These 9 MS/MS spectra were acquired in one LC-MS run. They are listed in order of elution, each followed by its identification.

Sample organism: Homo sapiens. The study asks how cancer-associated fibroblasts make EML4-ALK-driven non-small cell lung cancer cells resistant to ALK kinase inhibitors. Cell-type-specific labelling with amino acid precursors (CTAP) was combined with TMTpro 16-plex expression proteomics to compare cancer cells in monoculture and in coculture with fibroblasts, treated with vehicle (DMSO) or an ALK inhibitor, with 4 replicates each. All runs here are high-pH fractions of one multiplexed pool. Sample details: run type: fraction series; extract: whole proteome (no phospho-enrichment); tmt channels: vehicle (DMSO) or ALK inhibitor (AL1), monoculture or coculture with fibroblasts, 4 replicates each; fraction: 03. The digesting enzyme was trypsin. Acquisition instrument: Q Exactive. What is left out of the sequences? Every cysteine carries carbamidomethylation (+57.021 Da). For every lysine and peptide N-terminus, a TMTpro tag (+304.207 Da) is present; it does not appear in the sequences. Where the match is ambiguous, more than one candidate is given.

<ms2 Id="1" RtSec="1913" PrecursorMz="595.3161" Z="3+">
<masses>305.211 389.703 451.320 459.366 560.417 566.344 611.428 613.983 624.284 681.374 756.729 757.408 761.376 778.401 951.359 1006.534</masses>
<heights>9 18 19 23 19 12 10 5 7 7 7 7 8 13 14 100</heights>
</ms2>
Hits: {"RSDDPVEDDK": "probable, 90%"}
Molecular formula: C62[13C]14H124N16[15N]4O28; Calculated mass: 1782.9245 Da; Share of listed intensity explained: 64%
Ions assigned: b4++ at 389.703, y1 at 451.320, y2 at 566.344, y3 at 681.374, b4-NH3 at 761.376, b4 at 778.401, y6 at 1006.534

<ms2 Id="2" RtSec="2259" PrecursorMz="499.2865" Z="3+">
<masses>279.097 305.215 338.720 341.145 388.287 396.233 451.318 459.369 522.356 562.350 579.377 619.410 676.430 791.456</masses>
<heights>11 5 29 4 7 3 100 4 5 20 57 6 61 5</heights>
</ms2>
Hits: {"EASPMPGAK": "probable, 85%"}
Molecular formula: C53[13C]14H112N12[15N]4O19S; Calculated mass: 1494.8361 Da; Share of listed intensity explained: 87%
Ions assigned: cleaved tag at 305.215, y4++ at 338.720, y1 at 451.318, y2 at 522.356, y3-NH3 at 562.350, y3 at 579.377, y4 at 676.430

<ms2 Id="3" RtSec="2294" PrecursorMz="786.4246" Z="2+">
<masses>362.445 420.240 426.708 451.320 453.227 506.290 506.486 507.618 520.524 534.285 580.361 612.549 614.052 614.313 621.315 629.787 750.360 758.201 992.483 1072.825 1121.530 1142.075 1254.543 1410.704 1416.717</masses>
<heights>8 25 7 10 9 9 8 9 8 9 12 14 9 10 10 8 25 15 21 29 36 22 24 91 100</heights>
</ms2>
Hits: {"DNSELEEK": "secure, 99%"}
Molecular formula: C54[13C]14H112N12[15N]4O25; Calculated mass: 1570.8336 Da; Share of listed intensity explained: 30%
Ions assigned: b1 at 420.240, y1 at 451.320, a2 at 506.290, b2 at 534.285, y2 at 580.361, b3 at 621.315, b4 at 750.360, b6 at 992.483, b7 at 1121.530

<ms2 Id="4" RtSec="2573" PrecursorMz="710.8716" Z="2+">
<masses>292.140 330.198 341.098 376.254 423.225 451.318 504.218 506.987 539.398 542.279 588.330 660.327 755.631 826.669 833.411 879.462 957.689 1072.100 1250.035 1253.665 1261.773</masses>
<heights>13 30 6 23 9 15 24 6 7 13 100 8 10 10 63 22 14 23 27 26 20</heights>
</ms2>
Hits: {"APDPGHPDPLT": "probable, 90%"}
Molecular formula: C57[13C]7H98N14[15N]2O20; Calculated mass: 1419.7319 Da; Share of listed intensity explained: 63%
Ions assigned: internal-PGH at 292.140, y3 at 330.198, b1 at 376.254, internal-PDPL at 423.225, internal-PDPGH at 504.218, y5 at 542.279, b3 at 588.330, y8 at 833.411, b6 at 879.462

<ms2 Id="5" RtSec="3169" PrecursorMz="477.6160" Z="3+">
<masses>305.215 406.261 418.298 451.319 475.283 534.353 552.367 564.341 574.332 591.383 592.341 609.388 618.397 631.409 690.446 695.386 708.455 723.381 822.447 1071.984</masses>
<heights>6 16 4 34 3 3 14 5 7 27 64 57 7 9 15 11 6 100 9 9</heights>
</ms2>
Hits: {"TWMVGTK": "secure, 99%"}
Molecular formula: C53[13C]14H109N11[15N]4O16S; Calculated mass: 1429.8249 Da; Share of listed intensity explained: 92%
Ions assigned: cleaved tag at 305.215, b1 at 406.261, y1 at 451.319, y2-H2O at 534.353, y2 at 552.367, a2 at 564.341, b2-H2O at 574.332, y3-H2O at 591.383, b2 at 592.341, y3 at 609.388, y4-H2O at 690.446, a3 at 695.386, y4 at 708.455, b3 at 723.381, b4 at 822.447

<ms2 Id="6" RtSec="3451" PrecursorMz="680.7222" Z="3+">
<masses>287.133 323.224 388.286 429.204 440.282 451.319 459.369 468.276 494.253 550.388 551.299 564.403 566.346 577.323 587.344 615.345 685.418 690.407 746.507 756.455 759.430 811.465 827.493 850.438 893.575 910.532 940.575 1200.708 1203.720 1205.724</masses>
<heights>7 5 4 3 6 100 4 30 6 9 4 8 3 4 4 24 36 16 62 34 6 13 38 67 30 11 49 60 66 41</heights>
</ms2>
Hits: {"AGGSLCHILAAAYK": "secure, 99%"}
Molecular formula: C79[13C]14H152N20[15N]4O24S; Calculated mass: 2039.1483 Da; Share of listed intensity explained: 47%
Ions assigned: y1 at 451.319, b7++ at 494.253, b4 at 577.323, y8-NH3++ at 587.344, y3 at 685.418, b5 at 690.407, y4 at 756.455, y5 at 827.493, b6 at 850.438, y6 at 940.575

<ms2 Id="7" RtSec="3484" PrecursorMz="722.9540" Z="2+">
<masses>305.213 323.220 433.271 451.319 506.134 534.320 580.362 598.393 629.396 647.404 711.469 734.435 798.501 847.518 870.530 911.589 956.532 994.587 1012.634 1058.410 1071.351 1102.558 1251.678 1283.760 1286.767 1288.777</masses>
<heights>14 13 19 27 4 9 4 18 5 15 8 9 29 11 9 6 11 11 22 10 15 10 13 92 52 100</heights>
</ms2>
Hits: {"QTISLFK": "secure, 99%"}
Molecular formula: C55[13C]14H115N11[15N]4O17; Calculated mass: 1443.8946 Da; Share of listed intensity explained: 38%
Ions assigned: cleaved tag at 305.213, b1 at 433.271, y1 at 451.319, b2 at 534.320, y2 at 598.393, b3-H2O at 629.396, b3 at 647.404, y3 at 711.469, b4 at 734.435, y4 at 798.501, b5 at 847.518, y5 at 911.589, b6 at 994.587, y6 at 1012.634

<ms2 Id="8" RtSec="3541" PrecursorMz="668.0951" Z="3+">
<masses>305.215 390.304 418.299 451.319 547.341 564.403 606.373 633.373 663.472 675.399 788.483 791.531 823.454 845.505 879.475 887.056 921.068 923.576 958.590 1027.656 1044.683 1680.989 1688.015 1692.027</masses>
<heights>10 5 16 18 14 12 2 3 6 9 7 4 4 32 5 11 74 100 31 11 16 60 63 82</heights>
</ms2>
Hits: {"LEQLGIPRQVLK": "secure, 99%"}
Molecular formula: C79[13C]14H162N20[15N]4O23; Calculated mass: 2001.2596 Da; Share of listed intensity explained: 32%
Ions assigned: cleaved tag at 305.215, a1 at 390.304, b1 at 418.299, y1 at 451.319, b2 at 547.341, y2 at 564.403, b8++ at 606.373, y3 at 663.472, b3 at 675.399, b4 at 788.483, y4 at 791.531, b5 at 845.505, b6 at 958.590, y6-NH3 at 1027.656, y6 at 1044.683

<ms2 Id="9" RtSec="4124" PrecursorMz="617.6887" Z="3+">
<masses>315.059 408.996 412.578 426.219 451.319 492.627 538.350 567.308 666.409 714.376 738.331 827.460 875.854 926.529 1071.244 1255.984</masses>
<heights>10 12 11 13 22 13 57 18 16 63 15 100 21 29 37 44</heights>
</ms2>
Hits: {"FDFLVATSQSK": "secure, 99%"}
Molecular formula: C73[13C]14H137N15[15N]4O24; Calculated mass: 1850.0435 Da; Share of listed intensity explained: 64%
Ions assigned: y1 at 451.319, y2 at 538.350, b2 at 567.308, y3 at 666.409, b3 at 714.376, b4 at 827.460, b5 at 926.529